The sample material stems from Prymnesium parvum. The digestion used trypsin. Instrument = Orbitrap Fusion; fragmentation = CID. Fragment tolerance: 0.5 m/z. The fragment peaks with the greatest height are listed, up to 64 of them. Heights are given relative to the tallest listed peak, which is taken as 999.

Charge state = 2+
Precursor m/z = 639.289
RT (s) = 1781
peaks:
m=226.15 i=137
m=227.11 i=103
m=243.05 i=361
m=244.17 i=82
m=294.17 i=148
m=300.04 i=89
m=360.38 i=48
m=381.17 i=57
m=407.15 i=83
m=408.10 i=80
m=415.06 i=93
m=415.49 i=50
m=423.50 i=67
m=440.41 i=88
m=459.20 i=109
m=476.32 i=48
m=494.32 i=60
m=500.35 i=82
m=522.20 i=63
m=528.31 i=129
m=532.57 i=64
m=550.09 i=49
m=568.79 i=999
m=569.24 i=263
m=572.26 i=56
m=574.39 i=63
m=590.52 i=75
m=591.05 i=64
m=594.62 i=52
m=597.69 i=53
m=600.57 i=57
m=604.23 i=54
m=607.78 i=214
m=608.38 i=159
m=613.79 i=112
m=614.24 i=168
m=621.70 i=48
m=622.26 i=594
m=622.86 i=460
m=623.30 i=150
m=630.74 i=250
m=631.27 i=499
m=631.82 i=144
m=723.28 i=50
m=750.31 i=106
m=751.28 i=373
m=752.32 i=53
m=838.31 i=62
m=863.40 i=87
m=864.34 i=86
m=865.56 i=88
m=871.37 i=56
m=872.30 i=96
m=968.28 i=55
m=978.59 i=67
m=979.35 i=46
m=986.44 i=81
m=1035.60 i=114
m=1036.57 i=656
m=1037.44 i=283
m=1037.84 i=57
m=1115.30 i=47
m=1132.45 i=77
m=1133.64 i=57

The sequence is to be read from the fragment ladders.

The precursor appears at m/z 639.289 with charge 2+; its neutral mass is 1276.563 Da.

y series, C-terminal end first, starting from the mass of water plus a proton (19.018):
y2 294.17: +275.15 = perhaps C(+57.02) + D, or F + K/Q, or K/Q + M(+15.99) (order unknown)
y3 407.15: +112.98 = L/I
y4 522.20: +115.05 = D
y6 750.31: +228.11 = perhaps D + L/I, or E + V, or M + P, or N + N (order unknown)
y7 863.40: +113.09 = L/I
y8 978.59: +115.19 = D
y9 1035.60: +57.01 = G
Remaining mass between the last y ion and MH+: 241.97 = perhaps E + L/I, or K/Q + N (order unknown)

b ladder as read from the N-terminus, with a proton (1.007) as the base:
b2 243.05: +242.04 = perhaps E + L/I, or K/Q + N (order unknown)
b3 300.04: +56.99 = G
b4 415.06: +115.02 = D
b5 528.31: +113.25 = L/I
b(n) 871.37: +343.06 = a gap that this step does not resolve
From the last b ion to the whole peptide (MH+ - H2O): 388.19 = a gap that this step does not resolve

Result: [242.04]GDL[228.11]DL[275.15], incomplete where a mass is shown. Read L as L or I.

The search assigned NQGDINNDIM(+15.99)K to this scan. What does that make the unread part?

242.04 Da is NQ, whose residues add up to 242.102.
228.11 Da is NN, whose residues add up to 228.086.
275.15 Da is M(+15.99)K, whose residues add up to 275.130.
Whole peptide: calculated 1276.572 Da, measured 1276.563.

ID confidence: 99%
Annotation:
y(2)	294.17
y(3)	407.15
y(4)	522.20
y(6)	750.31
y(7)	863.40
y(8)	978.59
y(9)	1035.60
b(2)	243.05
b(3)	300.04
b(4)	415.06
b(5)	528.31
b(8)	871.37
b(2)-NH3	226.15
a(6)	614.24
prec-NH3²⁺	631.27